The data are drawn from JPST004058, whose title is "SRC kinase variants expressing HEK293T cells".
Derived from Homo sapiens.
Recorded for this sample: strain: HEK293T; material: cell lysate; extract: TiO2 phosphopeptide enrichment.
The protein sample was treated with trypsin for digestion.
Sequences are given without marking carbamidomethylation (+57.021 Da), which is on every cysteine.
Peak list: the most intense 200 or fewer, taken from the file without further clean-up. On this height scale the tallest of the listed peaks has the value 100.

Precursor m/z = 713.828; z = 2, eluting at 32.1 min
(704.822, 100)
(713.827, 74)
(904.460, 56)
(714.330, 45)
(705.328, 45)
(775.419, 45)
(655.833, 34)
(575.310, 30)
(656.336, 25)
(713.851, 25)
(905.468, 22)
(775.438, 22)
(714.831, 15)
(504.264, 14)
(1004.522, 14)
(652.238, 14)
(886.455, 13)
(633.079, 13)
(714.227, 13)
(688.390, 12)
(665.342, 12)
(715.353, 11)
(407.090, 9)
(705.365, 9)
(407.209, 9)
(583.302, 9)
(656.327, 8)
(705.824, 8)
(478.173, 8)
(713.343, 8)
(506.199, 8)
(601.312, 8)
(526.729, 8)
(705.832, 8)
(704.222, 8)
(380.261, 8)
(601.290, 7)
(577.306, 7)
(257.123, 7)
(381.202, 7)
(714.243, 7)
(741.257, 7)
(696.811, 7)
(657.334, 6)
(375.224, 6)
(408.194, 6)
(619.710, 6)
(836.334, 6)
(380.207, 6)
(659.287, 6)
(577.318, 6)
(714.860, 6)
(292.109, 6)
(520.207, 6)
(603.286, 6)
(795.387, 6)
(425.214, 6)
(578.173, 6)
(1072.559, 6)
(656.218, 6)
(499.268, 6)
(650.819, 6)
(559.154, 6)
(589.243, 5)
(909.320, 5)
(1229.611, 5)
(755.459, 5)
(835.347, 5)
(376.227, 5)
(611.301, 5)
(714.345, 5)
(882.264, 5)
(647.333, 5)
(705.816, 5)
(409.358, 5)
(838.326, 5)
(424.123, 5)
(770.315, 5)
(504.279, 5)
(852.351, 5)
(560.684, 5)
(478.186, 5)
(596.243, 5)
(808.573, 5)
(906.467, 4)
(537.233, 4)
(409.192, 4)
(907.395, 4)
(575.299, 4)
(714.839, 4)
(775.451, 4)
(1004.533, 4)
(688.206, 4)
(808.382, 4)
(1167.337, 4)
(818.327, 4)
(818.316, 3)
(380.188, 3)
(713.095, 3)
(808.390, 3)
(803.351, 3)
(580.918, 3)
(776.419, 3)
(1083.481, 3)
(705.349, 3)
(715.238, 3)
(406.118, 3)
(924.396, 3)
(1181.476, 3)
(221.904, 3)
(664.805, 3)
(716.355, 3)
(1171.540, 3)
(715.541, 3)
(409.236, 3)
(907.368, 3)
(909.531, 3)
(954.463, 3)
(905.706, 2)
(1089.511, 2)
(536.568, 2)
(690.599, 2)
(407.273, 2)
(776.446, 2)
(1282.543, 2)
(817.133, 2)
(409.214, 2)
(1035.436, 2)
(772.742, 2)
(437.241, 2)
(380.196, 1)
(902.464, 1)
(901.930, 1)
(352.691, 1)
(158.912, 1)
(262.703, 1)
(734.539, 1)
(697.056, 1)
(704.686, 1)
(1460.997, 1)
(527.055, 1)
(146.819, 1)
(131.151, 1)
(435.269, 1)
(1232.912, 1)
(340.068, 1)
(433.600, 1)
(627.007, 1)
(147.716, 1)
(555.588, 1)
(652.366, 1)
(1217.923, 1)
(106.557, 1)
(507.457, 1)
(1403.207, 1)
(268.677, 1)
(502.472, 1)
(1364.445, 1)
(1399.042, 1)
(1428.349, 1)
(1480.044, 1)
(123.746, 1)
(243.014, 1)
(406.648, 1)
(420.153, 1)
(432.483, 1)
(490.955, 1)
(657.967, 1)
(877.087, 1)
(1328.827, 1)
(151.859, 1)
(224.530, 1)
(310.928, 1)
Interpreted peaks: precursor-H2O++ = 704.822, precursor++ = 713.827, y8+ = 904.460, precursor-H2O++ isotope = 705.328, y7+ = 775.419, y8+ isotope = 905.468, y4+ = 504.264, b5+ = 652.238, y8-H2O+ = 886.455, y6+ = 688.390, b3-NH3+ = 407.090, b2+ = 257.123, y3+ = 375.224, b4-H3PO4+ = 425.214, y10-H3PO4+ = 1072.559, b3+ = 424.123, b7+ = 852.351, y8+ 2nd isotope = 906.467, y5+ = 575.299, y7+ isotope = 776.419, b10-H3PO4+ = 1083.481, b3-H2O+ = 406.118, b10+ = 1181.476, b9-H3PO4+ = 954.463
Best hit: QQS[Phospho]VESLAEEVK (high)
Cleavages seen: 9 of 11
From protein: Nesprin-2 (SYNE2, Q8WXH0)
Taxon: Homo sapiens
Measured neutral mass: 1425.641 Da
Order taken from the database: V11-K12